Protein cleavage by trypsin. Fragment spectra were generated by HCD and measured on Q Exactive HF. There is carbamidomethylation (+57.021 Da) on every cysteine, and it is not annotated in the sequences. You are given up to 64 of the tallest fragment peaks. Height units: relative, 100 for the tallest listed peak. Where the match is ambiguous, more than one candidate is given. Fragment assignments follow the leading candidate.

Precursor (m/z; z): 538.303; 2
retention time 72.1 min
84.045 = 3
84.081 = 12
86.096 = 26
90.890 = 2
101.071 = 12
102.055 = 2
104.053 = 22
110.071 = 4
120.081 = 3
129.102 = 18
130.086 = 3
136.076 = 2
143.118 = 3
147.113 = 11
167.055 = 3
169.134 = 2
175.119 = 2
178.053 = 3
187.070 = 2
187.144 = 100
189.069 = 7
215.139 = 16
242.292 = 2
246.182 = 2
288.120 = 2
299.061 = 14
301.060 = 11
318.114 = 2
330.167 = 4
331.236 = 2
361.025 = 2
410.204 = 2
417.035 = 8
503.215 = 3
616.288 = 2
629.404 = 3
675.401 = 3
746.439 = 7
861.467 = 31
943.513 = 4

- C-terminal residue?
  It is lysine (K).

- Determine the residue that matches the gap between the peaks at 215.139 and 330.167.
  The gap amounts to 115.028; the matching residue is aspartate (D) at residue mass 115.027.

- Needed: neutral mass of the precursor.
  Neutral mass = 2 × (m/z − 1.00728) = 1074.591 Da.

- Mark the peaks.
  147.113 → y1 +K
246.182 → y2 +V
675.401 → y6
746.439 → y7 +A
861.467 → y8 +D
215.139 → b2 +TI
330.167 → b3 +D
129.102 → y1-H2O
130.086 → y1-NH3
187.144 → a2
187.070 → int DA
288.120 → int DAT
84.045 → imm. Q-NH3
84.081 → imm. K-NH3
86.096 → imm. L/I
101.071 → imm. Q

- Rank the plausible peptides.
  TIDATSQIVK (99%)

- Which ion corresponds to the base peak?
  m/z 187.144 = a2; the first 2 residues (TI), charge 1+, minus CO.

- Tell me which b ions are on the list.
  b2 and b3.